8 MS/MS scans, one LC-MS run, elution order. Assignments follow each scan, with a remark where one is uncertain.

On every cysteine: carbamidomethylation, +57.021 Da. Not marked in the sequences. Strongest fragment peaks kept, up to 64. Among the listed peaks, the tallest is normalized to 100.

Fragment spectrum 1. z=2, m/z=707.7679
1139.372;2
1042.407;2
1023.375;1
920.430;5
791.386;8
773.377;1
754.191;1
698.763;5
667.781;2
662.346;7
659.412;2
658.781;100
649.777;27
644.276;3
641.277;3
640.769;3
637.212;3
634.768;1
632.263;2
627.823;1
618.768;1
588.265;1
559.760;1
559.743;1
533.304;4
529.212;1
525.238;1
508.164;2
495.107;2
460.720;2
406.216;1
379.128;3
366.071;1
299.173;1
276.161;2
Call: [Gln->pyro-Glu]-QSS[Phospho]EEEEKETR
Confidence: medium
Alternatives: [Gln->pyro-Glu]-QS[Phospho]SEEEEKETR (very low)
Positional isomers that this scan does not fully resolve.
Organism: Homo sapiens
Assignments for the leading candidate:
ion	m/z
y2	276.161
b3	366.071
y7++	460.720
b4	495.107
y8++	525.238
y4	533.304
precursor-H3PO4++	658.781
y5	662.346
precursor-H2O++	698.763
y6-H2O	773.377
y6	791.386
y7	920.430
b9	1139.372

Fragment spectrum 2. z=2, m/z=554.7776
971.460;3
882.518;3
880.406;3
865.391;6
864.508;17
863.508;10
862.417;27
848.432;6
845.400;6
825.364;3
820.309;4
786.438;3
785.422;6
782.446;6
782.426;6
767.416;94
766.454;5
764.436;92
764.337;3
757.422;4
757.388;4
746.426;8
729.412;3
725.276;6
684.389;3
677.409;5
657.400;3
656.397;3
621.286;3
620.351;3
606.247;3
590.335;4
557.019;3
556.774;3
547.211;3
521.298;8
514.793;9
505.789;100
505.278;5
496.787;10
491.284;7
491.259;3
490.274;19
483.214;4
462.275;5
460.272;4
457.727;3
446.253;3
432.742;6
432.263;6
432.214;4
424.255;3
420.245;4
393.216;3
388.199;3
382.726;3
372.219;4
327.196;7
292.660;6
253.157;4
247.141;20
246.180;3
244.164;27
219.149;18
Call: FVSRPPT[Phospho]PK
Confidence: high
Formula: C48H78N13O15P
Cleavages seen: 5 of 8
Organism: Homo sapiens
Assignments:
ion	m/z
a2	219.149
y2	244.164
b2	247.141
y3-H3PO4	327.196
y7-H3PO4++	382.726
y6++	388.199
y4-H3PO4	424.255
y8-H3PO4++	432.263
b8-H3PO4++	432.742
b4	490.274
precursor-H3PO4++	505.789
y5-H3PO4	521.298
y6-H3PO4	677.409
b6	684.389
y6-H2O	757.388
y7-H3PO4	764.436
b7-H3PO4	767.416
y7-NH3	845.400
y7	862.417
y8-H3PO4	863.508
b7	865.391

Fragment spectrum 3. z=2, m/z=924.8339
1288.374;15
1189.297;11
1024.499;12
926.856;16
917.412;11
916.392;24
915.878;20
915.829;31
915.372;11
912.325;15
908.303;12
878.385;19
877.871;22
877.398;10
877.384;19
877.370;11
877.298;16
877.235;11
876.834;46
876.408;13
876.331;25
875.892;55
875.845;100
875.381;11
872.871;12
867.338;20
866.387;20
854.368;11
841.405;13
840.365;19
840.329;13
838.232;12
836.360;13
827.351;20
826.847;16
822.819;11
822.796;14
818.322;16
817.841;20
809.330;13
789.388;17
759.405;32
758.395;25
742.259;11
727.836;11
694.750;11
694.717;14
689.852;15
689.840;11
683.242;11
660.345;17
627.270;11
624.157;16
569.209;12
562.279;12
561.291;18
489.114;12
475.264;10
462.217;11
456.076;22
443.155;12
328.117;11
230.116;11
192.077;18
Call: DHS[Phospho]S[Phospho]QSEEEVVEGEK
Confidence: low
Alternatives: DHSS[Phospho]QS[Phospho]EEEVVEGEK (very low); DHS[Phospho]SQS[Phospho]EEEVVEGEK (very low)
Positional isomers that this scan does not fully resolve.
Organism: Homo sapiens
Assignments for the leading candidate:
ion	m/z
y4	462.217
b4-H3PO4	489.114
y5	561.291
y6	660.345
y7	789.388
y14-H3PO4++	818.322
precursor-H3PO4++	875.845
precursor-H2O++	915.829
b9	1189.297
b10	1288.374

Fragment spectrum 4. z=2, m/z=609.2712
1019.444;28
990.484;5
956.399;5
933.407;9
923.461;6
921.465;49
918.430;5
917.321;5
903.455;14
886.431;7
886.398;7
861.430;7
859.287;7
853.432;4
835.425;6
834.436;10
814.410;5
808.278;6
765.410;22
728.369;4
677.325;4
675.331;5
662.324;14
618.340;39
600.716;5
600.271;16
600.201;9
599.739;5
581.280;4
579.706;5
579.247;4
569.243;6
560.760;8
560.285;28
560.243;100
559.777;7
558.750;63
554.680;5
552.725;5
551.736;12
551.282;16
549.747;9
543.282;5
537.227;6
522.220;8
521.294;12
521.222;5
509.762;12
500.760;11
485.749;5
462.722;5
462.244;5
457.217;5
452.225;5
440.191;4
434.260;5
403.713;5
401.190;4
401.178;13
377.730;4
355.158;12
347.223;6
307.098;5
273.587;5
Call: TPSS[Phospho]FPSSLSK
Confidence: medium
Alternatives: TPS[Phospho]SFPSSLSK (very low)
Positional isomers that this scan does not fully resolve.
Assignments for the leading candidate:
ion	m/z
y3	347.223
b4-H3PO4	355.158
y4	434.260
y10-H3PO4++	509.762
y5	521.294
y10-H2O++	549.747
y10++	558.750
precursor-H3PO4++	560.285
b5	600.201
precursor-H2O++	600.271
y6	618.340
y7	765.410
y8-H3PO4	834.436
b9-H3PO4	886.431
y9-H3PO4	921.465
y9	1019.444

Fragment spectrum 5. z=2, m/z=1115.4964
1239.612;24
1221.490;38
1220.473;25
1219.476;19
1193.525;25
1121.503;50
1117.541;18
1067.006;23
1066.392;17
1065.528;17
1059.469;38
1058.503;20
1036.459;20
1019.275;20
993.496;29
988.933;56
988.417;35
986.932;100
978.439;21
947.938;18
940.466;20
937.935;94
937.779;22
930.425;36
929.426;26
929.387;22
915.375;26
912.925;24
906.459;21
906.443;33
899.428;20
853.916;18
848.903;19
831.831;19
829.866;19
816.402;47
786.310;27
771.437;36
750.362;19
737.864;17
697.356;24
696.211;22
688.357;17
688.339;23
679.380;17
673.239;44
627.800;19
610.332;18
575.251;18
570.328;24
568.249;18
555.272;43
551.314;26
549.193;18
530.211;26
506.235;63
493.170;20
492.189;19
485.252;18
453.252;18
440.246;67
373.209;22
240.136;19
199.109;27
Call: ASVPTIQDQASAM[Oxidation]QLS[Phospho]QCAK
Confidence: fairly high
Formula: C87H149N26O36PS2
Cleavages seen: 7 of 19
Organism: Homo sapiens
Assignments:
ion	m/z
b3-H2O	240.136
internal PTIQ	440.246
y4	506.235
b6-H2O	551.314
internal PTIQD	555.272
y5-H3PO4	575.251
y5	673.239
b7-H2O	679.380
y6-H3PO4	688.339
y6	786.310
y7-H3PO4	816.402
y16-H2O++	929.387
y17-H3PO4++	937.935
b9	940.466
y17++	986.932
b10-H2O	993.496
y18++	1036.459
y10-H3PO4	1121.503
y10	1219.476
y10 13C	1220.473

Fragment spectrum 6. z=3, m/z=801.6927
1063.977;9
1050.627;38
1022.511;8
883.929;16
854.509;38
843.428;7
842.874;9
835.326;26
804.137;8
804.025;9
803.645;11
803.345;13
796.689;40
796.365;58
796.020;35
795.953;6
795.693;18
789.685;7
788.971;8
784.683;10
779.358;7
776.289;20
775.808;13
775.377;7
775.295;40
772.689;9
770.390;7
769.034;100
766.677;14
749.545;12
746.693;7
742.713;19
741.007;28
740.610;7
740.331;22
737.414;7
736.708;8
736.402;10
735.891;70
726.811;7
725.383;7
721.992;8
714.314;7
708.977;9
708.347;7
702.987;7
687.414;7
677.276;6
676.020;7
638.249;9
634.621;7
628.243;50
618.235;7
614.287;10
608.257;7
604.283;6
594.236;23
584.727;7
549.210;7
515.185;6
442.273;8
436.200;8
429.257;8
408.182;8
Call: SPGGHSDGAS[Phospho]PRS[Phospho]PVPTTLPGLR
Confidence: low
Alternatives: S[Phospho]PGGHSDGASPRS[Phospho]PVPTTLPGLR (very low); SPGGHS[Phospho]DGASPRS[Phospho]PVPTTLPGLR (very low)
Positional isomers that this scan does not fully resolve.
Organism: Homo sapiens
Assignments for the leading candidate:
ion	m/z
b5	436.200
y4	442.273
b12-H2O++	584.727
b13-H3PO4++	628.243
b7	638.249
y13++	735.891
precursor-H3PO4+++	769.034
y22+++	772.689
b15++	775.295
precursor-H2O+++	795.693
precursor-NH3+++	796.020
b10-H3PO4	835.326
y8	854.509
y10	1050.627

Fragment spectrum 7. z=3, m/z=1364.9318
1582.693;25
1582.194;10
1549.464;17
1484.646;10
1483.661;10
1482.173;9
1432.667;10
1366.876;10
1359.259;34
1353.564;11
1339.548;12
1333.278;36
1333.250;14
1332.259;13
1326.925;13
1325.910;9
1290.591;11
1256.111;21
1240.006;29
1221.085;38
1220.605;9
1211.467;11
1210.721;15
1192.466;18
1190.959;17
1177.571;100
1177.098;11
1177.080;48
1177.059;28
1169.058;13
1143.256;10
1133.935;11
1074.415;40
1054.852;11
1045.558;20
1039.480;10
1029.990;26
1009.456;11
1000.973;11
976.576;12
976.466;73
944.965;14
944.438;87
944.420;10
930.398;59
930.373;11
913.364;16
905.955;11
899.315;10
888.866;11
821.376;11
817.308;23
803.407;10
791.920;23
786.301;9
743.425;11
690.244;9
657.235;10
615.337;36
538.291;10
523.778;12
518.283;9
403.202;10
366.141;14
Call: DPSCQTQISDS[Phospho]PADASPPTGLPDAEDSEVSSQKPIEEK
Confidence: fairly high
Formula: C165H263N44O73PS
Cleavages seen: 11 of 37
Organism: Homo sapiens
Assignments:
ion	m/z
y4	518.283
y5	615.337
y6	743.425
b7	817.308
b8-NH3	913.364
b8	930.398
y17++	944.438
y18++	1000.973
y9	1045.558
y22++	1177.080
y23++	1220.605
y24++	1256.111
precursor-H3PO4+++	1332.259
precursor-NH3+++	1359.259
y30++	1582.194
y30++ 13C	1582.693

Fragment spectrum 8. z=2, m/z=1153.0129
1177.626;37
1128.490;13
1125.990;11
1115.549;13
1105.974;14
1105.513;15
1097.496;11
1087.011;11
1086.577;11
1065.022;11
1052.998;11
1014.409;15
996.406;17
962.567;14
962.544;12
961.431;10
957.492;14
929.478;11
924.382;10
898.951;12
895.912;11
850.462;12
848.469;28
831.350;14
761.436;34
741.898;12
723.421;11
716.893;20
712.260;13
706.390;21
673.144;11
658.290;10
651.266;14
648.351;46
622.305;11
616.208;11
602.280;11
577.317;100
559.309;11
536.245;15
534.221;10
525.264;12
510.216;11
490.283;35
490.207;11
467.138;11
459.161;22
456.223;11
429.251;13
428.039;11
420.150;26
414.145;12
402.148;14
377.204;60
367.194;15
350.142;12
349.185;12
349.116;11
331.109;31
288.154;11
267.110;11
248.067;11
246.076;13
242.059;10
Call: CSTAGSS[Phospho]PNSVSELSLASLTEK
Confidence: medium
Alternatives: CSTAGSSPNS[Phospho]VSELSLASLTEK (very low); CSTAGS[Phospho]SPNSVSELSLASLTEK (very low)
Positional isomers that this scan does not fully resolve.
Organism: Homo sapiens
Assignments for the leading candidate:
ion	m/z
b2	248.067
b3-H2O	331.109
b3	349.116
y3	377.204
b4-H2O	402.148
b4	420.150
b5-H2O	459.161
y4	490.283
y5-H2O	559.309
y5	577.317
y6	648.351
y7	761.436
y8	848.469
y11	1177.626

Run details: Derived from Homo sapiens. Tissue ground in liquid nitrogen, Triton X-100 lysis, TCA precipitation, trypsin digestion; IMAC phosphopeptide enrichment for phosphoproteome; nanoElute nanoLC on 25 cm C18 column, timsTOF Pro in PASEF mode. The proteins underwent trypsin digestion.